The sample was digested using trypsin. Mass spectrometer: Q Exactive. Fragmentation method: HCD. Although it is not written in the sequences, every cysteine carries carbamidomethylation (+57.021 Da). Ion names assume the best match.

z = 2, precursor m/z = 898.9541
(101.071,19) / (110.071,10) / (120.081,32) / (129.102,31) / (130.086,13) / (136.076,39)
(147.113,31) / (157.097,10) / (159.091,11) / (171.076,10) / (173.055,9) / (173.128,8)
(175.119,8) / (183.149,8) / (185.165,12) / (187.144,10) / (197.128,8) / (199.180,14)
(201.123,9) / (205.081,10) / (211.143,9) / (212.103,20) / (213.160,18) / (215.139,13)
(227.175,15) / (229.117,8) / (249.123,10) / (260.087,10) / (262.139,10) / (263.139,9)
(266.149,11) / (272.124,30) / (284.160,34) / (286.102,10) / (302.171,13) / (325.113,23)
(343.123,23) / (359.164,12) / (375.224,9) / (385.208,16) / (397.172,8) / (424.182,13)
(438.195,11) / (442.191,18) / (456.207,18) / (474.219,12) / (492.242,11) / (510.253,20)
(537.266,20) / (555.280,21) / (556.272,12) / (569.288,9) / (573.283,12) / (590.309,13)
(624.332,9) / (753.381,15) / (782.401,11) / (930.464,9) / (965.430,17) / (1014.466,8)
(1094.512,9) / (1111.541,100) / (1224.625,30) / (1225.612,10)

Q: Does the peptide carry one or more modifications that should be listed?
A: No modifications to list.

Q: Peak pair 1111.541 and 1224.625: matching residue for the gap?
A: Gap of 113.084 observed, consistent with residue mass 113.084 for leucine or isoleucine (L/I).

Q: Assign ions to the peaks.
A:
- y1 +K, 147.113
- y2 +D, 262.139
- y3 +L, 375.224
- y5 +NT, 590.309
- y6 +Y, 753.381
- y9 +PNF, 1111.541
- y9^2+, 556.272
- y10 +L, 1224.625
- b2 +VG, 157.097
- b3 +D, 272.124
- b6 +STI, 573.283
- y1-NH3, 130.086
- y9-NH3, 1094.512
- b5-H2O, 442.191
- b6-H2O, 555.280
- a2, 129.102
- int. GD, 173.055
- int. LP-CO, 183.149
- int. TI-CO, 187.144
- int. TI-H2O, 197.128
- int. IL-CO, 199.180
- int. LD-CO, 201.123
- int. LP, 211.143
- int. PN, 212.103
- int. TI, 215.139
- int. IL, 227.175
- int. LD, 229.117
- int. GDS, 260.087
- int. STI-H2O, 284.160
- int. STI, 302.171
- int. YNTL, 492.242
- F immonium, 120.081
- Y immonium, 136.076

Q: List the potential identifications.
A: VGDSTILPNFYNTLDK
Confidence: 99%
Lower-ranked matches: none

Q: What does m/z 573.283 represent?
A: m/z 573.283 is due to b6, that is, the first 6 residues (VGDSTI), charge 1+.

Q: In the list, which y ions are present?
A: y1, y2, y3, y5, y6, y9 and y10.

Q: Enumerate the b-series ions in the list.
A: b2, b3 and b6.